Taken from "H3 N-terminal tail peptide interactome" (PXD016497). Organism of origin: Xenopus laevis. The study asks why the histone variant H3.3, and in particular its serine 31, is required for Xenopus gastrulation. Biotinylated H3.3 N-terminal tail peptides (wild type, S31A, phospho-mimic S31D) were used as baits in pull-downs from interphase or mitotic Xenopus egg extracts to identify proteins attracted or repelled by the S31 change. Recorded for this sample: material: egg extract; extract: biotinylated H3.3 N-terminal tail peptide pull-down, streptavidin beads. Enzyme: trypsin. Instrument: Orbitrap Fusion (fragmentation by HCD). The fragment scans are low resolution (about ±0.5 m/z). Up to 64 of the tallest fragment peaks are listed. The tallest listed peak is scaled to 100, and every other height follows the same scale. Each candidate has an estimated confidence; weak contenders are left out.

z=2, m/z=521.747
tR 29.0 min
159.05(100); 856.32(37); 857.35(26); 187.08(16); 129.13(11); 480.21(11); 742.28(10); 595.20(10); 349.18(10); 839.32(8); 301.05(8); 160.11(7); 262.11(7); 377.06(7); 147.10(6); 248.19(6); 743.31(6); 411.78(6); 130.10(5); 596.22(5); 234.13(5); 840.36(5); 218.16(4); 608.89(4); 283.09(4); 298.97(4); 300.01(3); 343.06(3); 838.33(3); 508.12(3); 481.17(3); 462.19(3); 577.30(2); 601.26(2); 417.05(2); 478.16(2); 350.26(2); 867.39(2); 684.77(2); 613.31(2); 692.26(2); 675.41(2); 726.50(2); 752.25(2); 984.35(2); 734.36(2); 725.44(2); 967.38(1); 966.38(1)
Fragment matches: 159.05 -> a2, 856.32 -> y7, 857.35 -> y7 isotope, 187.08 -> b2, 129.13 -> y1-H2O, 480.21 -> y4, 742.28 -> y6, 595.20 -> y5, 349.18 -> y3, 839.32 -> y7-NH3, 301.05 -> b3, 147.10 -> y1, 248.19 -> y2, 743.31 -> y6 isotope, 596.22 -> y5 isotope, 840.36 -> y7-NH3 isotope, 283.09 -> b3-H2O, 838.33 -> y7-H2O, 481.17 -> y4 isotope, 462.19 -> y4-H2O, 577.30 -> y5-H2O, 478.16 -> y8 2+, 350.26 -> y3 isotope
Interpretation: SVNFDMTTK
How sure: confident
Also possible: none found
Modifications: none | Residues the ladder does not order: none